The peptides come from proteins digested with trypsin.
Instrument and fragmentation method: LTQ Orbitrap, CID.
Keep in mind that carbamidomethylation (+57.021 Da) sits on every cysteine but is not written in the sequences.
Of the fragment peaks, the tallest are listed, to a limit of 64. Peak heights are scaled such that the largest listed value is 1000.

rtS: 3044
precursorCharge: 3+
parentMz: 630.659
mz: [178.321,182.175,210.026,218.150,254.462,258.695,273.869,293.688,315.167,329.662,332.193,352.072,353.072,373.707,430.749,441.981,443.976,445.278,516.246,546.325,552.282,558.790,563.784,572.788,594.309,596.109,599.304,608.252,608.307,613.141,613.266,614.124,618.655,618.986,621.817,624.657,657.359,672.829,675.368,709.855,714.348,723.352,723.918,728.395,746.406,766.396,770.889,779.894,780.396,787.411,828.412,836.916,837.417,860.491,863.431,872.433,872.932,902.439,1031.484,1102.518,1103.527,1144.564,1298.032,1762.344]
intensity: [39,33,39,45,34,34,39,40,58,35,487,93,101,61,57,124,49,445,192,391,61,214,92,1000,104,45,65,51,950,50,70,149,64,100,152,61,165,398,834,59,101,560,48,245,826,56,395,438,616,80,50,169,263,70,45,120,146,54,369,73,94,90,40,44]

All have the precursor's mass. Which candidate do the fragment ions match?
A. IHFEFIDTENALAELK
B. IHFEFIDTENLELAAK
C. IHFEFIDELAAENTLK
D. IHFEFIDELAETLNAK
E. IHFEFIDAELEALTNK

Candidate D. Counting the matched b and y ions gives 4 for A, 6 for B, 12 for C, 20 for D and 9 for E.

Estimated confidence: 99%
Fragment matches: 218.150 y2 | 315.167 y3-NH3 | 332.193 y3 | 373.707 y7++ | 445.278 y4 | 516.246 b8++ | 546.325 y5 | 552.282 y10++ | 563.784 b9-H2O++ | 572.788 b9++ | 599.304 b10-H2O++ | 608.307 b10++ | 624.657 parent-H2O+++ | 657.359 y6-H2O | 672.829 b11++ | 675.368 y6 | 714.348 b12-H2O++ | 723.352 b12++ | 728.395 y7-H2O | 746.406 y7 | 770.889 b13-H2O++ | 779.894 b13++ | 780.396 b13++ isotope | 787.411 b6 | 836.916 b14++ | 837.417 b14++ isotope | 863.431 b15-H2O++ | 872.433 b15++ | 872.932 b15++ isotope | 902.439 b7 | 1031.484 b8 | 1144.564 b9